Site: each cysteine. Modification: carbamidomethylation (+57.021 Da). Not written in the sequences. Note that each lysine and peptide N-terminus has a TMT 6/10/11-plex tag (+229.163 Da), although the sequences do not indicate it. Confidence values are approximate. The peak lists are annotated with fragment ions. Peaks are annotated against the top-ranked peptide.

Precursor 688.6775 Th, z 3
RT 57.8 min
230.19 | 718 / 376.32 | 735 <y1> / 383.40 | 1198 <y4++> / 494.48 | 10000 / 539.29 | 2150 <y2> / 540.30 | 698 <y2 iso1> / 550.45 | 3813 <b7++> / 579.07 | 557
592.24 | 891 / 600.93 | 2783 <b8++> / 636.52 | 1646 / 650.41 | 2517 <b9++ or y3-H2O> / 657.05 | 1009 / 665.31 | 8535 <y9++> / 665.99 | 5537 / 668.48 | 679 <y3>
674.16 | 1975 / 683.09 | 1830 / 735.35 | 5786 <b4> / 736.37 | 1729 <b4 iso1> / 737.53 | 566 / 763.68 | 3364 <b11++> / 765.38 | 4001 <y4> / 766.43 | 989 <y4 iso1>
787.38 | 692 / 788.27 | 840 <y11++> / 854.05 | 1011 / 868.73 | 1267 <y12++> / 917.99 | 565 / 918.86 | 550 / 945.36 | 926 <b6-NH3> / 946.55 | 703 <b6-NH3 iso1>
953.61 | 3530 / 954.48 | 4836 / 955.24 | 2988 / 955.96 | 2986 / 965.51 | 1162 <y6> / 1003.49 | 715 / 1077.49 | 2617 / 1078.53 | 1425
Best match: VCMDLNDTVPEYK plus a sodium ion in place of a proton (+21.982 Da), site not determined
How sure: 90%
Lower-ranked matches: nothing close
Neutral mass: 2063.011 Da

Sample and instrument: Species in the dataset: Homo sapiens and Mus musculus. Sorted reticulocytes lysed in urea, reduced/alkylated, chloroform-methanol precipitated, Trypsin/LysC digested, TMT labeled, pooled, basic pH reversed-phase fractionated (12 fractions), nanoLC on Accucore C18, Orbitrap Lumos/Ascend with FAIMS in SPS-MS3 mode. Experimental condition: material: sorted blood reticulocytes; method: TMT multiplexed, SPS-MS3 with FAIMS; fraction: BPRP fraction 03. enzyme=trypsin. Fragmentation = CID. Fragment tolerance: 0.5 m/z.